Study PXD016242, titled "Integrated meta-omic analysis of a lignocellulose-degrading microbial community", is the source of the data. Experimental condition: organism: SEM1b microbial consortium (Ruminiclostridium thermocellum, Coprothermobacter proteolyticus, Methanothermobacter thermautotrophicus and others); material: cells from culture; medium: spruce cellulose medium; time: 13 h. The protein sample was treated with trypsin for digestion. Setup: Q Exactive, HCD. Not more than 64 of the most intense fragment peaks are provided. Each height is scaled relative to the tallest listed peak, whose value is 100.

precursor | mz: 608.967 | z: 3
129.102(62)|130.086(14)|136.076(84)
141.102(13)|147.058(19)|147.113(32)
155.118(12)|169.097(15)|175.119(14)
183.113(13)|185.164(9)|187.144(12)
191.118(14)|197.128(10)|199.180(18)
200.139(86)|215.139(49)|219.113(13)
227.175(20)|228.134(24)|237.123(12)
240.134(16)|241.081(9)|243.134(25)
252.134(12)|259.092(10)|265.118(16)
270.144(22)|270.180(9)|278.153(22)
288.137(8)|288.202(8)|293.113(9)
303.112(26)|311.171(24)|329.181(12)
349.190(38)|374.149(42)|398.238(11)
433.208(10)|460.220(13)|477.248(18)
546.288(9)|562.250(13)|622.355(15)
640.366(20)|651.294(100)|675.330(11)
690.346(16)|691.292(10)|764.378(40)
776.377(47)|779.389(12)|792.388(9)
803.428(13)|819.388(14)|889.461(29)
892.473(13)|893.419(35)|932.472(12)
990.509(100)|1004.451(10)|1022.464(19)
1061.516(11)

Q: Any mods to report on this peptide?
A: Yes, the peptide is modified: propionamide on C11.

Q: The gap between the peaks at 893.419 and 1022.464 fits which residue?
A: Gap of 129.045 observed, consistent with residue mass 129.043 for glutamate (E).

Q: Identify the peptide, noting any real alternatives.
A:
#1 LEKPATYEEIC[Propionamide]QAMK (90%)

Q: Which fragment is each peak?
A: 651.294 y5; 136.076 imm Y; 129.102 y1-H2O; 215.139 a2; 374.149 int(C[Propionamide]QA); 764.378 y6; 349.190 y3; 893.419 y7; 147.113 y1; 243.134 b2; 270.144 int(PAT); 278.153 y2; 640.366 b6; 1022.464 y8; 477.248 y4; 622.355 b6-H2O; 130.086 y1-NH3; 460.220 y4-NH3; 562.250 int(PATYE); 803.428 b7; 252.134 int(PAT-H2O); 932.472 b8; 398.238 int(KPAT); 1061.516 b9; 1004.451 y8-H2O; 691.292 int(PATYEE); 433.208 int(PATY)

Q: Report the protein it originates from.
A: Glyceraldehyde-3-phosphate dehydrogenase (gapA, L7VQV2, Thermoclostridium stercorarium), residues 248 to 262.

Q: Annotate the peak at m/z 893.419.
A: m/z 893.419 is assigned as y7, that is, the last 7 residues (EICQAMK), charge 1+.

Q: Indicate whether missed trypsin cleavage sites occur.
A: No.

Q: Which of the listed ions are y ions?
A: y1, y2, y3, y4, y5, y6, y7 and y8.